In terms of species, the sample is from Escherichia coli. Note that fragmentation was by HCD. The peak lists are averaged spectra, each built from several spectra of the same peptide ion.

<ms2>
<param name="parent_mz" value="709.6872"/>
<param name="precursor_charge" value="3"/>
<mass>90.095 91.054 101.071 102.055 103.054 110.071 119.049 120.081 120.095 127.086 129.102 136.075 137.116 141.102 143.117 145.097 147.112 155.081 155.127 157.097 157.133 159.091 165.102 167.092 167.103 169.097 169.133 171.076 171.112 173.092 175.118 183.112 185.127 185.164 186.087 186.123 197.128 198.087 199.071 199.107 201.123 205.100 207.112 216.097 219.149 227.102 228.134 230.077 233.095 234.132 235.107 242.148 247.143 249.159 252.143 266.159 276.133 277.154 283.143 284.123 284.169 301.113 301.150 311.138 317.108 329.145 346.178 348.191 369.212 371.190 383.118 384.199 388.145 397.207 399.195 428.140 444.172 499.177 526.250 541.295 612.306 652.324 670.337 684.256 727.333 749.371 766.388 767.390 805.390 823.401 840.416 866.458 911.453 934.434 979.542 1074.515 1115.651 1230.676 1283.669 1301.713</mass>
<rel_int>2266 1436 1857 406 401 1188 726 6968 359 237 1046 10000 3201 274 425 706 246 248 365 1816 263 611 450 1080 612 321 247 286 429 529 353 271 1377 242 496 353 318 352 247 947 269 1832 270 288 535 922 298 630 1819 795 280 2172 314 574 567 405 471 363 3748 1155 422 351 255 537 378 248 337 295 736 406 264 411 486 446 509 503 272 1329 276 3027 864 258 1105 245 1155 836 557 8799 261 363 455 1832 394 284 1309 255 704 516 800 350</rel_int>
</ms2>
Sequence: YFQSDNAADK(+8)LVPEGIEGR(+10) [99%]
PTMs: a heavy SILAC label on K10 and a heavy SILAC label on R19 | Theoretical neutral mass: 2126.0399 Da | Bonds covered: 12 of 18 | Taxon: Escherichia coli | Residues the ladder does not order: Y1-F2, Q3-A7, G15-I16
Labelled peaks: 101.071 immonium Q; 102.055 immonium E; 120.081 immonium F; 136.075 immonium Y; 143.117 internal GI-CO; 169.133 internal VP-CO; 171.112 internal GI; 185.127 y(1); 186.087 internal NA; 197.128 internal VP; 198.087 internal QS-H2O; 199.107 internal PE-CO; 216.097 internal QS; 227.102 internal PE; 230.077 internal DN; 242.148 y(2); 252.143 internal DK(+8); 276.133 internal FQ; 283.143 a(2); 284.123 internal PEG; 301.113 internal DNA; 311.138 b(2); 317.108 internal SDN; 371.190 y(3); 384.199 y(7) 2+; 388.145 internal SDNA; 397.207 internal PEGI; 526.250 internal PEGIE; 541.295 y(5); 652.324 y(6)-H2O; 670.337 y(6); 767.390 y(7); 866.458 y(8); 979.542 y(9); 1115.651 y(10); 1230.676 y(11); 1301.713 y(12)